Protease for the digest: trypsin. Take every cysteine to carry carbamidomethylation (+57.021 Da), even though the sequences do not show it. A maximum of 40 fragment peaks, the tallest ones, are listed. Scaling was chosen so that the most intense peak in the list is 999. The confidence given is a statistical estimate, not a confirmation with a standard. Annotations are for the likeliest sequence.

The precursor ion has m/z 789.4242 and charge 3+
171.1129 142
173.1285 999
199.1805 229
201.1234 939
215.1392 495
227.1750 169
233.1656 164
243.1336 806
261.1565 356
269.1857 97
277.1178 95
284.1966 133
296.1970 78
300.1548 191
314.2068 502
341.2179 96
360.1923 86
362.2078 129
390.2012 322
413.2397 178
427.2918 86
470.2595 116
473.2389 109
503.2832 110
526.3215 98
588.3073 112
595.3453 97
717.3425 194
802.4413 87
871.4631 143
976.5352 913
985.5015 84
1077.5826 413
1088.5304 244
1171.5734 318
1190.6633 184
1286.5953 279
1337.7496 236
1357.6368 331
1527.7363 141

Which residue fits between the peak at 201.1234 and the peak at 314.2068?
Gap 113.0834: leucine or isoleucine (L/I), residue mass 113.0841.

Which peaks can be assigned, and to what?
y2: 261.1565
y3: 390.2012
y4: 503.2832
y7: 871.4631
y8: 985.5015
y10: 1171.5734
y11: 1286.5953
y12: 1357.6368
y14: 1527.7363
b2: 201.1234
b3: 314.2068
b4: 427.2918
b3-H2O: 296.1970
b6-H2O: 595.3453
a2: 173.1285
internal-GI: 171.1129
internal-LL-CO: 199.1805
internal-LE-CO: 215.1392
internal-LL: 227.1750
internal-LE: 243.1336
internal-GIL: 284.1966
internal-LEG: 300.1548
internal-GILG: 341.2179
internal-LLEG: 413.2397

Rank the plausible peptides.
TVLLEGILGIAN[Deamidated]GENPRDLENK
Probability: 0.99